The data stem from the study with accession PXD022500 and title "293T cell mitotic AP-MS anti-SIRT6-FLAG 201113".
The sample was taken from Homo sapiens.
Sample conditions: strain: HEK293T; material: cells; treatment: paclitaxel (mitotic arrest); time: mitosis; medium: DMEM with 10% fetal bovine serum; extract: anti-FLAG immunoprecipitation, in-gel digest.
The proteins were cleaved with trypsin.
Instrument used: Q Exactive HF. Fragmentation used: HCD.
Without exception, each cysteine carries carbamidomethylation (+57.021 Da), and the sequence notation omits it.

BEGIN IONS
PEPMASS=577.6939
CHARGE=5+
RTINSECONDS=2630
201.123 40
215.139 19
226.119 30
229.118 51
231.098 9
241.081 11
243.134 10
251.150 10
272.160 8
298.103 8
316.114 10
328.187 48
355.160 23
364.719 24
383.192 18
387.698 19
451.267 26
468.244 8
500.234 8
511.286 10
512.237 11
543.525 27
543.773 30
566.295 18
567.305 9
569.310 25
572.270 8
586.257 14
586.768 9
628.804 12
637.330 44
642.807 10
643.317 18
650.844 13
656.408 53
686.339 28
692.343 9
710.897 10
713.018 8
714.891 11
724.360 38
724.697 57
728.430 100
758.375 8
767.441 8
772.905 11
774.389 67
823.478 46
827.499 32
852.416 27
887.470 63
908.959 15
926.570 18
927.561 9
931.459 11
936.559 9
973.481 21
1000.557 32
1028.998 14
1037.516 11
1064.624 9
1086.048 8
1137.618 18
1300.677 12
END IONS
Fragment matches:
y3: 451.267
y4: 566.295
y5: 637.330
y6: 774.389
y6++: 387.698
y7: 887.470
y8: 1000.557
y9: 1137.618
y9++: 569.310
y10: 1300.677
y10++: 650.844
y11++: 714.891
y13++: 852.416
y14++: 908.959
y15++: 973.481
y16++: 1037.516
y17++: 1086.048
y17+++: 724.360
b5: 500.234
y16-NH3++: 1028.998
internal GLT: 272.160
internal EEG-H2O: 298.103
internal EEG: 316.114
internal PQE: 355.160
internal PQEI: 468.244
y17+++ isotope: 724.697
Best match: ALEEGLTPQEICDKYHIIHADIYR
Posterior probability: 0.99
Alternative assignments: none close
Monoisotopic mass: 2883.4225 Da
From protein: Methionine--tRNA ligase, cytoplasmic (MARS1, P56192)
Protein positions: 322-345
Taxon: Homo sapiens
Precursor neutral mass: 2883.433 Da